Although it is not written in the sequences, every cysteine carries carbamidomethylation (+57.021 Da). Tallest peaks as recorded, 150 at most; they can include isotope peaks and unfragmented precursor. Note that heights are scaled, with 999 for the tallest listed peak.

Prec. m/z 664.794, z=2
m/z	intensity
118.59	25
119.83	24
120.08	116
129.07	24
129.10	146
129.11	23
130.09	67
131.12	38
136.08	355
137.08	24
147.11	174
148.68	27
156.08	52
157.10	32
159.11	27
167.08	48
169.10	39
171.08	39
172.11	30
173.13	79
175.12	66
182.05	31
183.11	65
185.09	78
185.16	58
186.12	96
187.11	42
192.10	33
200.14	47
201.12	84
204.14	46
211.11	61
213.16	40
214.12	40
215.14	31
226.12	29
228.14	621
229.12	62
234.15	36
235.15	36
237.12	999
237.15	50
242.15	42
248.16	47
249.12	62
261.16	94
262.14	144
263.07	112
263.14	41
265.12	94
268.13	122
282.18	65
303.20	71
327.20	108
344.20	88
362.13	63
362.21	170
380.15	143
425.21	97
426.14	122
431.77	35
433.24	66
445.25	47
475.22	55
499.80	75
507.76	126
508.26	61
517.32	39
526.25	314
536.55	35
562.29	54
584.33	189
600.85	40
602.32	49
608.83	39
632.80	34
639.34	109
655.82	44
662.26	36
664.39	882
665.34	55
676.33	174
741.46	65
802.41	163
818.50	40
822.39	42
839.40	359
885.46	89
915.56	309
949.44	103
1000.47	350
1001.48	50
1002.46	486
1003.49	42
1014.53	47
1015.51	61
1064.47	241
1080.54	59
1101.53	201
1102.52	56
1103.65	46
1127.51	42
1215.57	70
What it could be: {"TYDM(ox)YITYDK": 0.99}
Modifications: oxidation on M4
Chemical formula: C60H85N11O21S
Bond coverage: 8 of 9
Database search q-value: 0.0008
Neutral mass: 1327.573 Da
Peak labels:
mz,ion
147.11,y(1)
262.14,y(2)
425.21,y(3)
526.25,y(4)
639.34,y(5)
802.41,y(6)
949.44,y(7)
475.22,y(7)++
1064.47,y(8)
265.12,b(2)
380.15,b(3)
129.10,y(1)-H2O
130.09,y(1)-NH3
1000.47,y(8)-CH4SO
362.13,b(3)-H2O
237.12,a(2)
632.80,prec-CH4SO++
426.14,internal YDM(ox)
136.08,imm(Y)
137.08,imm(Y) M+1
1001.48,y(8)-CH4SO M+1
Further peaks fit a co-eluting peptide: INVYYNEATGGK (2+), giving y(2) 204.14, b(2) 228.14, y(3) 261.16, b(3) 327.20, y(4) 362.21, y(5) 433.24, y(6) 562.29, y(7) 676.33, y(8) 839.40, y(9) 1002.46, y(10) 1101.53, y(11) 1215.57

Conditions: Sample details: organism: Colpophyllia natans; material: coral nubbin (tissue with skeleton). The digest was prepared with trypsin. MS/MS acquired on Orbitrap Fusion Lumos.